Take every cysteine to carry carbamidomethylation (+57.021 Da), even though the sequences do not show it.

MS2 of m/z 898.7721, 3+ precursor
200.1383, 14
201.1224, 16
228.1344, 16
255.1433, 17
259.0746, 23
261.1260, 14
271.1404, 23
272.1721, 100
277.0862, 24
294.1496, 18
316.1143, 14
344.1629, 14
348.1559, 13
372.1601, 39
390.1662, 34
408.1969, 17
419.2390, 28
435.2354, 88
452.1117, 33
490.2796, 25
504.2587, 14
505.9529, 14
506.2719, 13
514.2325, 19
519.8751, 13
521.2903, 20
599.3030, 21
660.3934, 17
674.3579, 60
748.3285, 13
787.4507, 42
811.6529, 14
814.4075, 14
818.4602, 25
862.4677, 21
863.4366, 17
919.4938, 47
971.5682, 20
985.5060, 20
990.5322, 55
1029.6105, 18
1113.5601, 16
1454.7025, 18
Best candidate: EM[Oxidation]LLPDDEDATVVM[Oxidation]LATGTGIAPFR
Reliability: high
Modifications: oxidation on M2 and oxidation on M14 | Mass error: +0.6 ppm | Share of listed intensity explained: 30% | Backbone bonds with an ion: 8 of 24 | Protein match: Ferredoxin--NADP reductase (petH, P31973) | Protein positions: 242-266
Peak annotations:
y3+: 419.2390
y4+: 490.2796
y6+: 660.3934
y8+: 818.4602
y9+: 919.4938
y10+: 990.5322
b2+: 277.0862
b3+: 390.1662
b2-H2O+: 259.0746
b3-H2O+: 372.1601
int(EDA): 316.1143

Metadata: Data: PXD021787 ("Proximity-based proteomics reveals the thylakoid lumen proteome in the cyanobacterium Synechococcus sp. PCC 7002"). Species listed for the study: Synechococcus sp. and Picosynechococcus sp. PCC 7002. Peptides were generated by digestion with trypsin. Acquisition was done on Q Exactive HF-X. Processing: isotope clusters collapsed and converted to charge 1; other peaks left as measured.